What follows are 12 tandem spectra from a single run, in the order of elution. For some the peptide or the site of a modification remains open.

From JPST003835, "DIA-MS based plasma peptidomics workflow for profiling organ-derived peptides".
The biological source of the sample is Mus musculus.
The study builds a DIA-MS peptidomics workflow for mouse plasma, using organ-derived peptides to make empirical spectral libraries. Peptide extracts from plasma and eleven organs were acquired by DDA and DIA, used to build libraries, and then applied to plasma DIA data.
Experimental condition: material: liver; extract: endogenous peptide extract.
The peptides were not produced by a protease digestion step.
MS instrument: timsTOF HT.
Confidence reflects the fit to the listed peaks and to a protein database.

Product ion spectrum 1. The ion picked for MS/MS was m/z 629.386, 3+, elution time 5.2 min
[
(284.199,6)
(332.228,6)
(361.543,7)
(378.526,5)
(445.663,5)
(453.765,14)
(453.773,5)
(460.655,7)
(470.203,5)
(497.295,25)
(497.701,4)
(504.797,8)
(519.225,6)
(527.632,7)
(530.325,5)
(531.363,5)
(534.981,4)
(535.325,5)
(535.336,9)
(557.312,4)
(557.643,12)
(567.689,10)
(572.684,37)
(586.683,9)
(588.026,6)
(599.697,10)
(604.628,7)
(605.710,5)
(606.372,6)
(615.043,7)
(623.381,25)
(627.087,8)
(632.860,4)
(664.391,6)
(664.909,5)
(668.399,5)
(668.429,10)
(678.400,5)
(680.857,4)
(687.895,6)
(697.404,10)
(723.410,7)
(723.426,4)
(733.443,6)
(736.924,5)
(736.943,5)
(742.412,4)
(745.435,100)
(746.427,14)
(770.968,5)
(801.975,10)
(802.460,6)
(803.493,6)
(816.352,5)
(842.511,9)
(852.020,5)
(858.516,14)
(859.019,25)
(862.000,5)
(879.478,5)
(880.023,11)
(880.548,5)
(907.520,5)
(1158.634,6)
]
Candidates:
- AVLLPKKTETHHKAKGK: 0.99
Calculated monoisotopic mass: 1885.1262 Da | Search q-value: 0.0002 | Protein match: Histone H2A type 1-K (H2ac15, Q8CGP7) | Location: 114-130 | Residues the ladder does not order: A1-V2, P5-K6, K7-E9, T10-H11, K13-A14, K15-K17
What each peak is:
m/z 284.199: b(3)
m/z 332.228: y(3)
m/z 453.765: y(8)++
m/z 531.363: y(5)
m/z 572.684: y(15)+++
m/z 623.381: p-H2O+++
m/z 632.860: y(11)++
m/z 668.429: y(6)
m/z 678.400: b(12)++
m/z 687.895: y(12)-H2O++
m/z 733.443: b(13)-H2O++
m/z 736.924: y(13)-NH3++
m/z 745.435: y(13)++
m/z 801.975: y(14)++
m/z 858.516: y(15)++
m/z 859.019: y(15)++ isotope
m/z 862.000: b(16)-NH3++

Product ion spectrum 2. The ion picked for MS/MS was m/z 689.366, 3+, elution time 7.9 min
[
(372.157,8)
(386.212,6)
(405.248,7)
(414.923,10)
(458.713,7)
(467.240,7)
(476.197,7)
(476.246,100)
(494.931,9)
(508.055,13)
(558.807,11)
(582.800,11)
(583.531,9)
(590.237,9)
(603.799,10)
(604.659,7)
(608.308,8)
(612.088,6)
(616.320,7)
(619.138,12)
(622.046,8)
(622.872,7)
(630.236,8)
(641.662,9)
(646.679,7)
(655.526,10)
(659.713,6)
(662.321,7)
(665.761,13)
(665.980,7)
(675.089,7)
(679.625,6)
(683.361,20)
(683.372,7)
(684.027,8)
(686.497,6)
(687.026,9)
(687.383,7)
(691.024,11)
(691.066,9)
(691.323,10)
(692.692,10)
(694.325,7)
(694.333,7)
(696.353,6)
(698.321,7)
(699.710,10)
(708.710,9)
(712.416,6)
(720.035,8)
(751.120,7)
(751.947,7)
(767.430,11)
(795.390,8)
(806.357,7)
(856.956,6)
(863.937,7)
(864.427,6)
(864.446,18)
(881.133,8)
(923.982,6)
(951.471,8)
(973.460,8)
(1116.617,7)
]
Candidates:
- TQREGNHKPGTDYLKPPK: 0.60
- something unlisted: 0.40
What each peak is:
m/z 386.212: b(3)
m/z 405.248: int(YLK)
m/z 467.240: b(8)-H2O++
m/z 476.246: b(8)++
m/z 603.799: b(11)++
m/z 683.361: p-H2O+++
m/z 806.357: b(7)-NH3
m/z 951.471: b(8)

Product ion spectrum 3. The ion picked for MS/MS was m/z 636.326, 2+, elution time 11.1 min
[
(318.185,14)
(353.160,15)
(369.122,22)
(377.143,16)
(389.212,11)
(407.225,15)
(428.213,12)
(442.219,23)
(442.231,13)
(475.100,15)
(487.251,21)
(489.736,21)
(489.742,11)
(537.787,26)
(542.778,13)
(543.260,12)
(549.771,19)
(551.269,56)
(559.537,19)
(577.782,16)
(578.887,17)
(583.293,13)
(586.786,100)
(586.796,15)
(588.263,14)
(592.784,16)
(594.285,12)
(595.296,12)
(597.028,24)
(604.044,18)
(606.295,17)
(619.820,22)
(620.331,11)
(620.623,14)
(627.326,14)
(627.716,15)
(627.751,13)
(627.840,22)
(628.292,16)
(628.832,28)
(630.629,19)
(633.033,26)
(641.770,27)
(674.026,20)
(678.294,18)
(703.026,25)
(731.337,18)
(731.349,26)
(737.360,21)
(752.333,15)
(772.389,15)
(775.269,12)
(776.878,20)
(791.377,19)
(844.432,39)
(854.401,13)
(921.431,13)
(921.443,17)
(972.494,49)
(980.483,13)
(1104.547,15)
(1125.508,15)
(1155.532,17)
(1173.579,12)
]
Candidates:
- VAEQLHNEGFK: 0.99
Calculated monoisotopic mass: 1270.6306 Da | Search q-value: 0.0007 | Protein match: Carbamoyl-phosphate synthase [ammonia], mitochondrial (Cps1, Q8C196) | Location: 1377-1387 | Residues the ladder does not order: N7-E8, F10-K11
What each peak is:
m/z 428.213: b(4)
m/z 442.231: int(AEQL)
m/z 489.736: b(9)++
m/z 551.269: y(9)++
m/z 577.782: y(10)-H2O++
m/z 586.786: y(10)++
m/z 594.285: y(5)
m/z 731.349: y(6)
m/z 844.432: y(7)
m/z 921.443: b(8)
m/z 972.494: y(8)
m/z 1155.532: y(10)-NH3

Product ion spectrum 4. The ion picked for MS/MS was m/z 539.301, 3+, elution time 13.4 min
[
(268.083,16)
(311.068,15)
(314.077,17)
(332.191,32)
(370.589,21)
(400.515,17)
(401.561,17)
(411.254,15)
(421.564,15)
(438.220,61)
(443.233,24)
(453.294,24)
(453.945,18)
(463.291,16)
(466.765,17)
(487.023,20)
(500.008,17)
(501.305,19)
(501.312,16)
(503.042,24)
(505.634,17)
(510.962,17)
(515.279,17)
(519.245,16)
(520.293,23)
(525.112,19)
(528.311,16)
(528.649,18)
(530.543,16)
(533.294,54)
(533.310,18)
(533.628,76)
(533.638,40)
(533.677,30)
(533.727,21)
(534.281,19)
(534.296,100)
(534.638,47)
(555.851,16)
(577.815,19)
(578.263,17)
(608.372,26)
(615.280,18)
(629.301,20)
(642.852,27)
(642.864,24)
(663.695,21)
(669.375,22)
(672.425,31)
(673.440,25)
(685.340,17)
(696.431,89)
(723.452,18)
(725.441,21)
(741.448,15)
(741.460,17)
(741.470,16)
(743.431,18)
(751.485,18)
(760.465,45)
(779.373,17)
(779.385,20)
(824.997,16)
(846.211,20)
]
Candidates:
- QTAKKLAPSLMDAKN: 0.60
- something unlisted: 0.40
What each peak is:
m/z 332.191: y(3)
m/z 411.254: b(8)-NH3++
m/z 438.220: y(8)++
m/z 533.294: p-H2O+++
m/z 533.628: p-NH3+++
m/z 578.263: y(5)
m/z 615.280: int(PSLMDA)
m/z 642.852: b(12)++
m/z 669.375: b(13)-H2O++
m/z 723.452: b(7)-H2O
m/z 741.460: b(7)

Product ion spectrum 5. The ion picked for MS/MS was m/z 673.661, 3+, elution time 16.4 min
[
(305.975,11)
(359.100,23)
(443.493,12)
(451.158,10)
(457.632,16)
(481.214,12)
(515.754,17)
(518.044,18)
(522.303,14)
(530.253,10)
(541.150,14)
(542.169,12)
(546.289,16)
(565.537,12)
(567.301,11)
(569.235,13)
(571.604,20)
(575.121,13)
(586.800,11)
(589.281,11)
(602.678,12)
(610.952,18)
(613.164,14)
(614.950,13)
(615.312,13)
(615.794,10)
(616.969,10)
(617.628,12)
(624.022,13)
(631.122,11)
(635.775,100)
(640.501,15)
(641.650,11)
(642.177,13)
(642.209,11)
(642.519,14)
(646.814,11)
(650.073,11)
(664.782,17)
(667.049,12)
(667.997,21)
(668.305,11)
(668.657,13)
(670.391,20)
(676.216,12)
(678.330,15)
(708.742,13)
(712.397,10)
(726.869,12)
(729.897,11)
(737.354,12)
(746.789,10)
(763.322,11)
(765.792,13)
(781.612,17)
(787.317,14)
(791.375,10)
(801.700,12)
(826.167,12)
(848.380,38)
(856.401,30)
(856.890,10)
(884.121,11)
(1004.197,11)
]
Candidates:
- LGHHTPFMHLGMAHNYR: 0.90
Calculated monoisotopic mass: 2017.9516 Da | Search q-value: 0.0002 | Protein match: Alpha-aminoadipic semialdehyde synthase, mitochondrial (Aass, Q99K67) | Location: 173-189 | Residues the ladder does not order: L1-H3, H4-T5, P6-L10, M12-A13, H14-R17
What each peak is:
m/z 589.281: y(4)
m/z 737.354: y(12)++
m/z 791.375: y(6)
m/z 848.380: y(7)
m/z 856.401: y(14)++

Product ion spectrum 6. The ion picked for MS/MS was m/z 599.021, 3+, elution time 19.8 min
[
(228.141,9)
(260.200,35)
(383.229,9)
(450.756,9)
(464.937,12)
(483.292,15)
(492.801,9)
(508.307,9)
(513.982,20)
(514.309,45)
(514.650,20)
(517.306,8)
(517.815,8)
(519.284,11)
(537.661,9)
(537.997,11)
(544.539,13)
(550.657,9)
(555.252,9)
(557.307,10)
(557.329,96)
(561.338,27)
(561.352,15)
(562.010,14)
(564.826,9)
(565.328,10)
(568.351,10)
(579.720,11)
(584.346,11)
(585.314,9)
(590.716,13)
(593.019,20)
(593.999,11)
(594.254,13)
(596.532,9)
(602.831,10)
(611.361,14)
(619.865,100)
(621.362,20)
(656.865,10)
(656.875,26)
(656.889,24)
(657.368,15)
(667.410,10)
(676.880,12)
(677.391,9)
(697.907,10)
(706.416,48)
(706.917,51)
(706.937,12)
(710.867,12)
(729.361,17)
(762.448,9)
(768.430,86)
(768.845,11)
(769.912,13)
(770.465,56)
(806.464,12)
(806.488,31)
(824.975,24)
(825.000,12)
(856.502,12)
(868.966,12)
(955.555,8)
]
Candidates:
- [Acetyl]-AAAKVALTKRADPAELK: 0.99
Calculated monoisotopic mass: 1794.0363 Da | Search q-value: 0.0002 | Protein match: Electrogenic aspartate/glutamate antiporter SLC25A13, mitochondrial (Slc25a13, Q9QXX4) | Location: 2-18 | Residues the ladder does not order: T8-D12, P13-E15
What each peak is:
m/z 260.200: y(2)
m/z 483.292: b(5)
m/z 513.982: y(14)+++
m/z 537.661: y(15)+++
m/z 537.997: y(15)+++ isotope
m/z 557.329: y(5)
m/z 561.338: y(16)+++
m/z 564.826: y(10)++
m/z 565.328: y(10)++ isotope
m/z 593.019: p-H2O+++
m/z 611.361: b(12)-NH3++
m/z 619.865: b(12)++
m/z 621.362: y(11)++
m/z 656.889: y(12)++
m/z 667.410: b(7)
m/z 697.907: y(13)-NH3++
m/z 706.416: y(13)++
m/z 706.917: y(13)++ isotope
m/z 768.430: b(15)++
m/z 770.465: y(14)++
m/z 824.975: b(16)++

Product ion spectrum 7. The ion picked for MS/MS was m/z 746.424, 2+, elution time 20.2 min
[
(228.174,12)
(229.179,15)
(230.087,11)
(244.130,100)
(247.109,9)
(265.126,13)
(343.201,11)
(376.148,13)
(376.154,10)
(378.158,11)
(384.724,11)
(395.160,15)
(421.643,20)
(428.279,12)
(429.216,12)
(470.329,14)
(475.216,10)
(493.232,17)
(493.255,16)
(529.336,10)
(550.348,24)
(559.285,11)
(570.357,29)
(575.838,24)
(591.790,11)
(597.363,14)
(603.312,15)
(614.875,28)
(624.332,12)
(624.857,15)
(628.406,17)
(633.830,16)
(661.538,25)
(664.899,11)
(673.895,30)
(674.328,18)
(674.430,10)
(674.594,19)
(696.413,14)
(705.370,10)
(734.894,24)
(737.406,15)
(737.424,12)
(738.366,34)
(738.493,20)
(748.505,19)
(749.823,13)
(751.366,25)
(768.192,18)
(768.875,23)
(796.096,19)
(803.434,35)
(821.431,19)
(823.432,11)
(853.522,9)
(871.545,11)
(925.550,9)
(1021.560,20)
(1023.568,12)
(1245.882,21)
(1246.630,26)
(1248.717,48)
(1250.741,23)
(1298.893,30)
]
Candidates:
- YTEVKTVTVKVPQ: 0.99
Calculated monoisotopic mass: 1490.8344 Da | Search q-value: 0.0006 | Protein match: Aldehyde dehydrogenase, mitochondrial (Aldh2, P47738) | Location: 504-516 | Residues the ladder does not order: T2-V4, K5-V7, P12-Q13
What each peak is:
m/z 244.130: y(2)
m/z 247.109: b(2)-H2O
m/z 343.201: y(3)
m/z 376.148: b(3)-H2O
m/z 475.216: b(4)-H2O
m/z 493.232: b(4)
m/z 570.357: y(5)
m/z 603.312: b(5)-H2O
m/z 624.857: b(11)++
m/z 664.899: y(12)++
m/z 737.424: p-H2O++
m/z 803.434: b(7)-H2O
m/z 821.431: b(7)
m/z 853.522: y(8)-H2O
m/z 1021.560: b(9)
m/z 1248.717: b(11)

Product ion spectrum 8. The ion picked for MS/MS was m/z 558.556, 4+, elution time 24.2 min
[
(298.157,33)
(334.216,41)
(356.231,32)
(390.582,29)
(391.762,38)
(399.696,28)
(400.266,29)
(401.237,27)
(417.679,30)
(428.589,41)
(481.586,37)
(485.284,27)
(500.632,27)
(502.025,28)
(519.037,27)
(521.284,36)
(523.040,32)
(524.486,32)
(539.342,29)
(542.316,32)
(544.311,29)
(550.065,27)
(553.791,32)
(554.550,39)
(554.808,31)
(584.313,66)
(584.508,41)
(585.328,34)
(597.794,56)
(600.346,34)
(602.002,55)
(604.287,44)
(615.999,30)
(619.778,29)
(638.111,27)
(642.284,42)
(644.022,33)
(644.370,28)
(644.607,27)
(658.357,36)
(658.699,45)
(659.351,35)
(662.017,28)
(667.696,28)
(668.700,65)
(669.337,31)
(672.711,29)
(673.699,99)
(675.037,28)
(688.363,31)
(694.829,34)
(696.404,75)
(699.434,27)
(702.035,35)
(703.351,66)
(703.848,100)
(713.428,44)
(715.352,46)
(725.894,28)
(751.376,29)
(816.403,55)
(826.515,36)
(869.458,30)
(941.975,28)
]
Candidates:
- KSRDLLISTSWKTMRQSPP: 0.90
Calculated monoisotopic mass: 2230.1892 Da | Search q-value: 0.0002 | Protein match: Ferroptosis suppressor protein 1 (Aifm2, Q8BUE4) | Location: 355-373 | Residues the ladder does not order: K1-L5, S8-K12, Q16-S17
What each peak is:
m/z 399.696: y(7)-H2O++
m/z 542.316: b(10)-H2O++
m/z 584.313: y(5)
m/z 600.346: b(5)
m/z 602.002: b(15)+++
m/z 673.699: b(17)+++
m/z 694.829: y(12)-NH3++
m/z 696.404: b(6)-NH3
m/z 703.351: y(12)++
m/z 703.848: y(12)++ isotope
m/z 713.428: b(6)
m/z 715.352: y(6)
m/z 751.376: y(13)-NH3++
m/z 816.403: y(7)
m/z 826.515: b(7)

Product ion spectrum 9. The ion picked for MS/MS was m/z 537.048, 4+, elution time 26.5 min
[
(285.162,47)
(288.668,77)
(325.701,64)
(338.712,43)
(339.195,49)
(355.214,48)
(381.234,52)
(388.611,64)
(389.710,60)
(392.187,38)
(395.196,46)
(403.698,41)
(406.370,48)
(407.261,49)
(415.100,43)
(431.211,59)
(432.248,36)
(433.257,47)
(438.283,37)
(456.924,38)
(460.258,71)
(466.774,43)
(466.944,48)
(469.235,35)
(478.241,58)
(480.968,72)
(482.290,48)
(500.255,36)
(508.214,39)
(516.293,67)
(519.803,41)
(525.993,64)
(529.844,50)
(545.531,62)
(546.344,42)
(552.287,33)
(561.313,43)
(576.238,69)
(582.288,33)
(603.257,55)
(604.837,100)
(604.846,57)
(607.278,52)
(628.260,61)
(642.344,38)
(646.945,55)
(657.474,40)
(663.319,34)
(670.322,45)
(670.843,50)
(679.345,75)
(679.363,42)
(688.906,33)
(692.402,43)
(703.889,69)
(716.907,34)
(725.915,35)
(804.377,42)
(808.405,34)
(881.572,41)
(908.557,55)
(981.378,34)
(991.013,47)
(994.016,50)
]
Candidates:
- QPKDQVQISTGSALFIEKR: 0.90
Calculated monoisotopic mass: 2144.1590 Da | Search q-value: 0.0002 | Protein match: Serine protease inhibitor A3N (Serpina3n, Q91WP6) | Location: 126-144 | Residues the ladder does not order: Q1-D4, Q5-I8, T10-G11, S12-A13, F15-I16, E17-R19
What each peak is:
m/z 432.248: y(3)
m/z 460.258: b(8)-H2O++
m/z 469.235: b(4)
m/z 482.290: y(8)++
m/z 561.313: y(10)++
m/z 604.837: y(11)++
m/z 670.843: b(13)++
m/z 679.345: b(6)-NH3
m/z 692.402: y(5)
m/z 716.907: y(13)-NH3++

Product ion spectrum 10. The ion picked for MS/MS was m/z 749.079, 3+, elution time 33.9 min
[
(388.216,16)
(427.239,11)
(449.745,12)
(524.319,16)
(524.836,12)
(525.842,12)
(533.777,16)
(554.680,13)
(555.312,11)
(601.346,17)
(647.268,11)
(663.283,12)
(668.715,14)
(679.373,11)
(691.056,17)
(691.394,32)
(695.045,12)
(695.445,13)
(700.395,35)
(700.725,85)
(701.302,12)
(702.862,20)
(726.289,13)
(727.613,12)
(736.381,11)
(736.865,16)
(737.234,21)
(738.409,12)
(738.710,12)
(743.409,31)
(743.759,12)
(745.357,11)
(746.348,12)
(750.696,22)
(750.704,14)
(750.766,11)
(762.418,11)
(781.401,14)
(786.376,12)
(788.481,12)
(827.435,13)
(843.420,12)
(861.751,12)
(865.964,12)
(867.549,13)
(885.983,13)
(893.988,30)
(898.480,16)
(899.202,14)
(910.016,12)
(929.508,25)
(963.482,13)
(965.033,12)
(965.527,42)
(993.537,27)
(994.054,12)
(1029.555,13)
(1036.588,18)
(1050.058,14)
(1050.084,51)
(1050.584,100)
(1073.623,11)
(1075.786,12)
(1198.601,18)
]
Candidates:
- GIQRADSVAWNPHKLLAAGLQ: 0.90
Calculated monoisotopic mass: 2244.2127 Da | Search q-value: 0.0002 | Protein match: Cysteine sulfinic acid decarboxylase (Csad, Q9DBE0) | Location: 292-312 | Residues the ladder does not order: G1-V8, W10-N11, P12-L16
What each peak is:
m/z 388.216: y(4)
m/z 449.745: b(9)++
m/z 524.319: y(10)++
m/z 533.777: b(10)-H2O++
m/z 555.312: y(6)-NH3
m/z 743.409: p-NH3+++
m/z 827.435: b(8)
m/z 893.988: b(16)++
m/z 898.480: b(9)
m/z 929.508: b(17)++
m/z 965.033: b(18)++
m/z 965.527: y(18)-NH3++
m/z 993.537: b(19)++
m/z 1029.555: y(19)-NH3++
m/z 1050.084: b(20)++
m/z 1050.584: b(20)++ isotope
m/z 1198.601: b(11)

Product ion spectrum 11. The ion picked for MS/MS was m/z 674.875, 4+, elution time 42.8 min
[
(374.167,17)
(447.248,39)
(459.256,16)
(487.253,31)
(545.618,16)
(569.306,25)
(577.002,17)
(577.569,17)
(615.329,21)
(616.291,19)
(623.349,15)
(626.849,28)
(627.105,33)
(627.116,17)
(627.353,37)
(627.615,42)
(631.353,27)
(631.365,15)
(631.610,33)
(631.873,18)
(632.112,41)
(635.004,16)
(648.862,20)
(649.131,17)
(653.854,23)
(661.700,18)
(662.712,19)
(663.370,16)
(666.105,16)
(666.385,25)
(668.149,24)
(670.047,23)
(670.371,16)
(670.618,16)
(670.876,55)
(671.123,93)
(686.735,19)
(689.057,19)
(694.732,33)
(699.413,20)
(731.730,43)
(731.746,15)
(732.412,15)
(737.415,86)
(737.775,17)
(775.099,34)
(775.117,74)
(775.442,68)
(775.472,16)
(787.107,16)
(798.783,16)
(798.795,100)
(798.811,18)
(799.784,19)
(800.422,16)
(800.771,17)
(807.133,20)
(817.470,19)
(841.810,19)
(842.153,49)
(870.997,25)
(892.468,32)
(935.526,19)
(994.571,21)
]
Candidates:
- SSQALQVLENSLRKHLPESLKVYG: 0.90
Calculated monoisotopic mass: 2695.4657 Da | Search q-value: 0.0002 | Protein match: Glycine N-acyltransferase-like protein Keg1 (Keg1, Q9DCY0) | Location: 6-29 | Residues the ladder does not order: S1-Q3, N10-L16, P17-E18, S19-K21, V22-G24
What each peak is:
m/z 374.167: b(4)
m/z 459.256: a(5)
m/z 487.253: b(5)
m/z 626.849: y(11)-H2O++
m/z 627.353: y(11)-NH3++
m/z 661.700: y(17)+++
m/z 666.385: y(6)
m/z 670.371: p-H2O++++
m/z 670.618: p-NH3++++
m/z 694.732: y(18)+++
m/z 737.415: y(19)+++
m/z 775.117: y(20)+++
m/z 787.107: b(21)+++
m/z 798.783: y(21)+++
m/z 870.997: y(15)++
m/z 892.468: y(8)
m/z 935.526: y(16)++

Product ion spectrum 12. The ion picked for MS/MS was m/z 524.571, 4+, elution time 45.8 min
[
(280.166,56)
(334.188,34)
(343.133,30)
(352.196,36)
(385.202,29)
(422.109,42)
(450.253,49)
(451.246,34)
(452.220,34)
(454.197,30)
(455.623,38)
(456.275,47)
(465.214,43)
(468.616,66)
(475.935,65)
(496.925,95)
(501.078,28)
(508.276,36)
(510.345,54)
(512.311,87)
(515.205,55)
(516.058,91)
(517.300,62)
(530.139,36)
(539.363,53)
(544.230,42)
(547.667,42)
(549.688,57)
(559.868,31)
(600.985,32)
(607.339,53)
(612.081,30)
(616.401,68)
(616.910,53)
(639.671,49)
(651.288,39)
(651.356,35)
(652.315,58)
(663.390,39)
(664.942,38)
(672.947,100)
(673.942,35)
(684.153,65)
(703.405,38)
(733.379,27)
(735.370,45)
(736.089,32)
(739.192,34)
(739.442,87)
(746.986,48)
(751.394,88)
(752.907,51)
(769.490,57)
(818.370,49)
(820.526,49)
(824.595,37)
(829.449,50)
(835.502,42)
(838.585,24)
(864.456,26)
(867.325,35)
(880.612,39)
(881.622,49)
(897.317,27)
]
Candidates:
- VNHVGPFLLTHLLLPRLR: 0.90
Calculated monoisotopic mass: 2094.2578 Da | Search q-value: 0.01 | Protein match: Dehydrogenase/reductase SDR family member 13 (Dhrs13, Q5SS80) | Location: 141-158 | Residues the ladder does not order: V1-V4, G5-F7, T10-H11, L12-R18
What each peak is:
m/z 450.253: b(4)
m/z 559.868: y(9)++
m/z 616.401: y(10)++
m/z 672.947: y(11)++
m/z 733.379: b(7)-H2O
m/z 751.394: b(7)
m/z 864.456: b(8)
m/z 880.612: y(7)